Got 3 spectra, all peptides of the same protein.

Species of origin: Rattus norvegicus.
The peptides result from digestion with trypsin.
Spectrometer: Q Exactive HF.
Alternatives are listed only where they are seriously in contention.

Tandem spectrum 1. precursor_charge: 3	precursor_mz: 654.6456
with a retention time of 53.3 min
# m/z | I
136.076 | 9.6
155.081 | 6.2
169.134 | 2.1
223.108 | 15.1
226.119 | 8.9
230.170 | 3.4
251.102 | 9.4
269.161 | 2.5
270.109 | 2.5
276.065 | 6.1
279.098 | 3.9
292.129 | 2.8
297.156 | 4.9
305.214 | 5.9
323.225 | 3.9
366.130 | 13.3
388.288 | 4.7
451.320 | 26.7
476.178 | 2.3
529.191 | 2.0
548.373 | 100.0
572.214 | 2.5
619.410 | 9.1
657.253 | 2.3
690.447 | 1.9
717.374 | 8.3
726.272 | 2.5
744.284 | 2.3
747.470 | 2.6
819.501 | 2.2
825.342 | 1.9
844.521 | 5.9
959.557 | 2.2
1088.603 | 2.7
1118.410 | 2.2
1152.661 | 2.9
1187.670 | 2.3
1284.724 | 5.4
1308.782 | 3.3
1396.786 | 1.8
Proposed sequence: SYDYQSVC(+57.02)DPGAAPK(+304.21) (99%)
Peak identities: 136.076 = immonium Y, 155.081 = PG internal, 223.108 = a2, 226.119 = PGA internal, 251.102 = b2, 270.109 = DPG internal, 276.065 = C(+57.02)D internal, 279.098 = YD internal, 292.129 = YQ internal, 297.156 = PGAA internal, 305.214 = tag ion, 366.130 = b3, 451.320 = y1, 529.191 = b4, 548.373 = y2, 619.410 = y3, 657.253 = b5, 690.447 = y4, 717.374 = y11^2+, 726.272 = b6-H2O, 744.284 = b6, 747.470 = y5, 825.342 = b7-H2O, 844.521 = y6, 959.557 = y7, 1118.410 = b9

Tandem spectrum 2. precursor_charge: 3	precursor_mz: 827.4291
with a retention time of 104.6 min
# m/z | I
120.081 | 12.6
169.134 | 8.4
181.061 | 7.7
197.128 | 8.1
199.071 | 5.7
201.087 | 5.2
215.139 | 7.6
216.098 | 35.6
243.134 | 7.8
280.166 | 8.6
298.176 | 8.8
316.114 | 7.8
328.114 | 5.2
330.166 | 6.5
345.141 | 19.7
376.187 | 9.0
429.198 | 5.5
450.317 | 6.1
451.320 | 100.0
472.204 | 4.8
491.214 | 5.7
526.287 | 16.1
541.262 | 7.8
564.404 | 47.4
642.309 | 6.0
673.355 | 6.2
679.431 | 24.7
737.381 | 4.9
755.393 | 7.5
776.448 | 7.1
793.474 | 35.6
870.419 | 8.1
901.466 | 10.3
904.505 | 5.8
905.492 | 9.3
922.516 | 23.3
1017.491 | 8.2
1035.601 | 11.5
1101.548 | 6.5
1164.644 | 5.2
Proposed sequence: SQEPVTLDFLDAELENDIK(+304.21) (99%)
Peak identities: 120.081 = immonium F, 169.134 = PV-CO internal, 197.128 = PV internal, 199.071 = b2-NH3, 201.087 = AE internal, 215.139 = TL internal, 216.098 = b2, 243.134 = EL internal, 280.166 = PVT-H2O internal, 298.176 = PVT internal, 316.114 = DAE internal, 328.114 = b3-NH3, 330.166 = TLD internal, 345.141 = b3, 376.187 = LDF internal, 429.198 = LDAE internal, 451.320 = y1, 472.204 = LEND internal, 491.214 = DFLD internal, 526.287 = PVTLD internal, 541.262 = b5, 564.404 = y2, 642.309 = b6, 673.355 = PVTLDF internal, 679.431 = y3, 737.381 = b7-H2O, 755.393 = b7, 776.448 = y4-NH3, 793.474 = y4, 870.419 = b8, 904.505 = y5-H2O, 905.492 = y5-NH3, 922.516 = y5, 1017.491 = b9, 1035.601 = y6, 1164.644 = y7

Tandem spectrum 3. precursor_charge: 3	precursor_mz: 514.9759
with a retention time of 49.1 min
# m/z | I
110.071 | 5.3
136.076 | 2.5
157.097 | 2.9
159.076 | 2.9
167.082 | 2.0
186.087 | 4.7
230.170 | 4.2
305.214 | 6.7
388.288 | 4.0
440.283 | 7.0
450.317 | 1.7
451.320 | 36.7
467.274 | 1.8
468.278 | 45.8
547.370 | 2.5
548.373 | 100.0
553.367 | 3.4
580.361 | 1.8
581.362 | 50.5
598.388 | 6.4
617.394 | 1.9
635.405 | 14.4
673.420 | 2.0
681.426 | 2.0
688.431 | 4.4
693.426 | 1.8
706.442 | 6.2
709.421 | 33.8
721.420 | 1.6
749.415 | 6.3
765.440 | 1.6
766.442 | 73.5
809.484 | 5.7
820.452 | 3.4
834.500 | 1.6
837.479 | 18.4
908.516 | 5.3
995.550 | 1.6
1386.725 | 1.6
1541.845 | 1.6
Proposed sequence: (+304.21)-YIQGAASPK(+304.21) (99%)
Peak identities: 136.076 = immonium Y, 159.076 = AS internal, 186.087 = QG internal, 305.214 = tag ion, 440.283 = a1, 451.320 = y1, 468.278 = b1, 548.373 = y2, 553.367 = a2, 581.362 = b2, 617.394 = y3-H2O, 635.405 = y3, 681.426 = a3, 688.431 = y4-H2O, 706.442 = y4, 709.421 = b3, 749.415 = b4-NH3, 766.442 = b4, 809.484 = a5, 820.452 = b5-NH3, 834.500 = y6, 837.479 = b5, 908.516 = b6, 995.550 = b7

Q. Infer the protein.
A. Voltage-dependent calcium channel subunit alpha-2/delta-1 (Cacna2d1, P54290).

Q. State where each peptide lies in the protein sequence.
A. YIQGAASPK (243-251), SQEPVTLDFLDAELENDIK (533-551), SYDYQSVCDPGAAPK (885-899).

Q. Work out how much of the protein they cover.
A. 43 of 1091 residues, which is 4%.